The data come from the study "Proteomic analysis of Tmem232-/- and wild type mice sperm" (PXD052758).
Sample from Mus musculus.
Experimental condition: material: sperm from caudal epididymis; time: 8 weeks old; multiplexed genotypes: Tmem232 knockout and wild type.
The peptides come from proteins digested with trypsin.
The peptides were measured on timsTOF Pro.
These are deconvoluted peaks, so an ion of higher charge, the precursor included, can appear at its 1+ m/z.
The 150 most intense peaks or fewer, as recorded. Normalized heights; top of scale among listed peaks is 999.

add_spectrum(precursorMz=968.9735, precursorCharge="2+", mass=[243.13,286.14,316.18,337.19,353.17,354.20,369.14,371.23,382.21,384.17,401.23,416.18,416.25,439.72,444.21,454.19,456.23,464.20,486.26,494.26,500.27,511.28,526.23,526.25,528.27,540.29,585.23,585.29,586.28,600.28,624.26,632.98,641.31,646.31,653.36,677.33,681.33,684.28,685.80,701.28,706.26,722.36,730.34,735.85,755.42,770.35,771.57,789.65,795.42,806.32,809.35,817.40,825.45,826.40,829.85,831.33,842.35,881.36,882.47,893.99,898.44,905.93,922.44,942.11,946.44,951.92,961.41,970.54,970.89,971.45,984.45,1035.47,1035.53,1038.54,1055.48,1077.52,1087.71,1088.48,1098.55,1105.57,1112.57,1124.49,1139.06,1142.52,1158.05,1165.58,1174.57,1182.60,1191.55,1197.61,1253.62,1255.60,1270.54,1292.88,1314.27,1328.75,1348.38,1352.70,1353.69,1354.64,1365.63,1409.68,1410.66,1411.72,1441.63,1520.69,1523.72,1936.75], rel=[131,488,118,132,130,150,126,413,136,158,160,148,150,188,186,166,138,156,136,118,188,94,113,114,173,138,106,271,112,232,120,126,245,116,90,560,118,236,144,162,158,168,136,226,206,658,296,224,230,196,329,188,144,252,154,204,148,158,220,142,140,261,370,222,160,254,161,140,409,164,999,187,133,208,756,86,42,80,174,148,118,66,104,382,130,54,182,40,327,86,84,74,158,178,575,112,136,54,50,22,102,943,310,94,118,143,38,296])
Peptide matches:
1. GVEIEGPLSAQTNWDIAH | 0.85
2. something unlisted | 0.15
Modifications: none; Calculated mass: 1935.9327 Da; Backbone bonds with an ion: 9 of 17; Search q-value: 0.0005; Source protein: Proteasome subunit beta type-4 (Psmb4, P99026); Location: 241-258; Measured neutral mass: 1935.932 Da
Explained peaks: 286.14 [b3] | 528.27 [b5] | 585.29 [b6] | 641.31 [y5] | 795.42 [b8] | 817.40 [y15-H2O++] | 826.40 [y15++] | 882.47 [b9] | 984.45 [y8] | 1055.48 [y9] | 1124.49 [y10-H2O] | 1142.52 [y10] | 1165.58 [b12-NH3] | 1182.60 [b12] | 1255.60 [y11] | 1409.68 [y13] | 1520.69 [y14-H2O]